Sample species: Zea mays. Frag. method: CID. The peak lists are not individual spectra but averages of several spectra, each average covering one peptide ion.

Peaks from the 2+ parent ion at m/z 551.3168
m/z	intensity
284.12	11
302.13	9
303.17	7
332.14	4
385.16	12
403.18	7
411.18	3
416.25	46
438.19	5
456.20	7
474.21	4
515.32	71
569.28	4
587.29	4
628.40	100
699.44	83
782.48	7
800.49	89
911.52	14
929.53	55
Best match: ATETALVLAGR
Estimated confidence: 99%
Modifications: none
Chemical formula: C47H84N14O16
Fragment assignments:
ion	m/z
b3-H2O	284.12
b3	302.13
y3	303.17
internal TET	332.14
b4-H2O	385.16
b4	403.18
y4	416.25
b5-H2O	456.20
b5	474.21
y5	515.32
b6-H2O	569.28
b6	587.29
y6	628.40
y7	699.44
y8-H2O	782.48
y8	800.49
y9-H2O	911.52
y9	929.53